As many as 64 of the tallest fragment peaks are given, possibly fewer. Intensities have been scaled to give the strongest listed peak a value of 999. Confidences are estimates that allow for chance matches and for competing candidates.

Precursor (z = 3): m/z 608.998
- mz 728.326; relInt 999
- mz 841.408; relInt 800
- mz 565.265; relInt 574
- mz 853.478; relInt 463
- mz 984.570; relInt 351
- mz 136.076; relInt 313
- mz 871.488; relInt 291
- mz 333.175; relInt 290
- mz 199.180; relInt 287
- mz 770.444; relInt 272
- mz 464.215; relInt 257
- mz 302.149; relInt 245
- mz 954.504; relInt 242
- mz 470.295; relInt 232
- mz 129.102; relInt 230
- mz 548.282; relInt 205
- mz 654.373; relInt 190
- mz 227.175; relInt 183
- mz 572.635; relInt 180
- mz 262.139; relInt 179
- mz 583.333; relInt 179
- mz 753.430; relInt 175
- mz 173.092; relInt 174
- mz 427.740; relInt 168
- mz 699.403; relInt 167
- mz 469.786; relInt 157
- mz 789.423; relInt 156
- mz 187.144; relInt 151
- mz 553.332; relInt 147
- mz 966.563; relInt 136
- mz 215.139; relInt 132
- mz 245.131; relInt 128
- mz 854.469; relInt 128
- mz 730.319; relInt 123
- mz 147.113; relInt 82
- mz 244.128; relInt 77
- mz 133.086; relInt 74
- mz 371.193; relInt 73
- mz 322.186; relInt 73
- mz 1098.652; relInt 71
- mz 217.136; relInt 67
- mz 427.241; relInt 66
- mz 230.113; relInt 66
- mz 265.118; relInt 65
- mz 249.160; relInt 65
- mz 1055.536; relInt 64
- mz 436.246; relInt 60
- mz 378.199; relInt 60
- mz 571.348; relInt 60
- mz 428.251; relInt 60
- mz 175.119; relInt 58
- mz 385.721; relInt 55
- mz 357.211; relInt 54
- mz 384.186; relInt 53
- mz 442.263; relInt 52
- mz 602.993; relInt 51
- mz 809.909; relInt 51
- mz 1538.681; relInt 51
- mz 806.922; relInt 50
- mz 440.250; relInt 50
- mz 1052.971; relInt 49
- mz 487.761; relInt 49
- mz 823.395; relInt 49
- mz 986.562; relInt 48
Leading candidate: KDLITQATLLYTMADK [0.99]
Modifications: none
Formula: C81H137N19O26S
Monoisotopic mass: 1823.9703 Da
Matched intensity: 75%
Backbone bonds with an ion: 14 of 15
Protein's organism: Homo sapiens
Neutral mass: 1823.972 Da
Residues whose order the peaks leave open: K1-D2
Labelled peaks:
| m/z | ion |
|---|---|
| 129.102 | y1-18 |
| 136.076 | imm Y |
| 147.113 | y1 |
| 173.092 | internal AT |
| 187.144 | internal IT-28 |
| 199.180 | internal LI-28 |
| 215.139 | internal IT |
| 227.175 | internal LI |
| 230.113 | internal TQ |
| 244.128 | b2 |
| 262.139 | y2 |
| 265.118 | internal YT |
| 333.175 | y3 |
| 357.211 | b3 |
| 378.199 | internal LYT |
| 385.721 | b7^2 |
| 427.241 | b8-18^2 |
| 427.740 | b8-17^2 |
| 436.246 | b8^2 |
| 464.215 | y4 |
| 470.295 | b4 |
| 553.332 | b5-18 |
| 565.265 | y5 |
| 571.348 | b5 |
| 602.993 | parent-18^3 |
| 699.403 | b6 |
| 728.326 | y6 |
| 770.444 | b7 |
| 823.395 | y7-18 |
| 841.408 | y7 |
| 853.478 | b8-18 |
| 854.469 | b8-17 |
| 871.488 | b8 |
| 954.504 | y8 |
| 966.563 | b9-18 |
| 984.570 | b9 |
| 1055.536 | y9 |

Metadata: This one is from Homo sapiens. Recorded for this sample: strain: K562; treatment: none (nuclear proteome); extract: nuclear extract, FASP digest; method: label-free, SAX fractionation; fraction: SAX pH 5. Protein digestion was performed with trypsin. Fragmentation mode: HCD.